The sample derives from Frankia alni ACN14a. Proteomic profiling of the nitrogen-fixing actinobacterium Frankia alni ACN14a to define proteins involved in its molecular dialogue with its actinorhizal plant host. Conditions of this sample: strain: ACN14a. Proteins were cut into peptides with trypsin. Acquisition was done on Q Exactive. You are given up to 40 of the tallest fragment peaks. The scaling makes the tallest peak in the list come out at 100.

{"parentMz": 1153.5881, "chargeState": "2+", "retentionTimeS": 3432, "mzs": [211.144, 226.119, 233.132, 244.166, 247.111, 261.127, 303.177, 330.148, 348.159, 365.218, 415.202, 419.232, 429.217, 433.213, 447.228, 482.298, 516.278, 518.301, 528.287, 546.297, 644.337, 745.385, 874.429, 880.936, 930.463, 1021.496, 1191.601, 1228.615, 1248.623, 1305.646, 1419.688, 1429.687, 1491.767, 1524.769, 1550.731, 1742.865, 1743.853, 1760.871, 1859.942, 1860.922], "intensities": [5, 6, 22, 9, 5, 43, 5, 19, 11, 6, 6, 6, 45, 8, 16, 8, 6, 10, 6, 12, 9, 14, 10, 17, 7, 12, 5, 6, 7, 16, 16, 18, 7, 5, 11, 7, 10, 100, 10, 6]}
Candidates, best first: {"M[Oxidation]LSVVPLMNGGGLFETGAGGSAPK": "strong, 90%"}
Bond coverage: 15 of 23; Protein: Isocitrate dehydrogenase [NADP] (icd, Q0RKL6); Measured neutral mass: 2305.162 Da; Order not fixed by the main ion series: M1-L2, P6-L7, G12-L13, G17-A18, G19-A22, P23-K24
Explained peaks: 1760.87 -> y19 | 429.22 -> b4-18 | 261.13 -> b2 | 233.13 -> a2 | 330.15 -> b3-18 | 880.94 -> y19^2 | 1419.69 -> y16 | 447.23 -> b4 | 1305.65 -> y15 | 745.39 -> y9 | 546.30 -> b5 | 1021.50 -> y11 | 1550.73 -> y17 | 348.16 -> b3 | 874.43 -> y10 | 1743.85 -> y19-17 | 518.30 -> a5 | 1859.94 -> y20 | 244.17 -> y2 | 644.34 -> y8 | 482.30 -> b5-64 | 1742.87 -> y19-18 | 1248.62 -> y14 | 930.46 -> y20^2 | 419.23 -> a4 | 516.28 -> y6 | 528.29 -> b5-18 | 1191.60 -> y13 | 211.14 -> internal PL